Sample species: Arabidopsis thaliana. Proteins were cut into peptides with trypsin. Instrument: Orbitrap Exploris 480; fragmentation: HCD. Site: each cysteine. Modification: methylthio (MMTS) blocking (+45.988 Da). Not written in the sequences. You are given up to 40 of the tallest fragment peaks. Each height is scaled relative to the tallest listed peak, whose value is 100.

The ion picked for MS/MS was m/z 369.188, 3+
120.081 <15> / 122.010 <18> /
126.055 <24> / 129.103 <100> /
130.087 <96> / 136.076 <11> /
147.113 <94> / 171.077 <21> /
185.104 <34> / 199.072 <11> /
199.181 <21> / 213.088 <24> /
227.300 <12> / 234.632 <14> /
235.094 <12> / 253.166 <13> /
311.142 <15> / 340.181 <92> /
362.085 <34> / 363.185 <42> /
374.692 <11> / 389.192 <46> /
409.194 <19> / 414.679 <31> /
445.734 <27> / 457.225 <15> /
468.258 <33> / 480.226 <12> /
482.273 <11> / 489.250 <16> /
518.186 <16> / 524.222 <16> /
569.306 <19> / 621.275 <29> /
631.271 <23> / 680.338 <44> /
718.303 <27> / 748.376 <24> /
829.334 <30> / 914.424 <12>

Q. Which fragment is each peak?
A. y1+ +K at 147.113, y3+ +CI at 409.194, y4+ +D at 524.222, y5+ +P at 621.275, y5++ at 311.142, y6++ +R at 389.192, y7++ +L at 445.734, y8++ +S at 489.250, b8++ at 480.226, y1-H2O+ at 129.103, y1-NH3+ at 130.087, b2-NH3+ at 199.072, b4-NH3+ at 468.258, b4-NH3++ at 234.632, b6-NH3+ at 680.338, b6-H2O++ at 340.181, b7-NH3+ at 829.334, b7-H2O++ at 414.679, parent-H2O+++ at 363.185, int. PD at 213.088, int. PDC at 362.085, int. LRPD at 482.273, int. RPDC at 518.186

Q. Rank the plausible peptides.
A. QSLRPDCIK
Probability: 0.99

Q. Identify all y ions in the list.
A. y1, y3, y4, y5, y6, y7 and y8.

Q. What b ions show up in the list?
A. b8.

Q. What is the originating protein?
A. Eukaryotic initiation factor 4A-2 (TIF4A-2, P41377), residues 175 to 183 (shared; other genes: 2).

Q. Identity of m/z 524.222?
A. The ion observed at m/z 524.222 is y4+. It represents the last 4 residues (DCIK), charge 1+.